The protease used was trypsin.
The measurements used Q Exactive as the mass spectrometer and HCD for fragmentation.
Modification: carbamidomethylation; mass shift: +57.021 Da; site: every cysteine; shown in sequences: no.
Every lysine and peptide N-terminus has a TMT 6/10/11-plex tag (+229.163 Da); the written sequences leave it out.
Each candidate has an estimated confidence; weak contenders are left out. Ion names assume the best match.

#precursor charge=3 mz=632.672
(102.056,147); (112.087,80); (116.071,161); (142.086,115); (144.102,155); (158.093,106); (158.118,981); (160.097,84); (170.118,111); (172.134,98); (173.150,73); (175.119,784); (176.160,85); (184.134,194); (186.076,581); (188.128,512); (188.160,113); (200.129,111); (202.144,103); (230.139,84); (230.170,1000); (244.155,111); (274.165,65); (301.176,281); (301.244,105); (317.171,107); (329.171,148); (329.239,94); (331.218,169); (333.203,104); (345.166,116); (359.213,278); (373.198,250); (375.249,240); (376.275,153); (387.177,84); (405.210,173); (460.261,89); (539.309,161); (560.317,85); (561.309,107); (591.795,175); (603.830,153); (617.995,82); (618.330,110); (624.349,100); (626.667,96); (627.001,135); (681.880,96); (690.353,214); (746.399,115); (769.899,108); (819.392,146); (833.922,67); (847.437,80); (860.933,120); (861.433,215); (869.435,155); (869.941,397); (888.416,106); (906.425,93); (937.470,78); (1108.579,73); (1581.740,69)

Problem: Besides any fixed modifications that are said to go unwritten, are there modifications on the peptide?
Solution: The answer is no.

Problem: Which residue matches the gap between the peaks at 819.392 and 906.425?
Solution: Difference 87.033, in line with serine (S) (residue mass 87.032).

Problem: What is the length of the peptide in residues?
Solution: It contains 12 residues.

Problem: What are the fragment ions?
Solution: 175.12 is y1; 405.21 is y3; 539.31 is y7++; 603.83 is y8++; 359.21 is b1; 460.26 is b2; 561.31 is b3; 690.35 is b4; 819.39 is b5; 906.43 is b6; 681.88 is b8++; 746.40 is b9++; 158.09 is y1-NH3; 888.42 is b6-H2O; 331.22 is a1; 626.67 is parent-H2O+++; 627.00 is parent-NH3+++; 102.06 is E immonium; 112.09 is R-NH3 immonium; 230.17 is cleaved tag

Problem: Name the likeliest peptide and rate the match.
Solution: {"ETTEESVKETER": 0.99}

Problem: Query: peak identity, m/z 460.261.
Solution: The peak at m/z 460.261 belongs to b2, i.e. the first 2 residues (ET), charge 1+.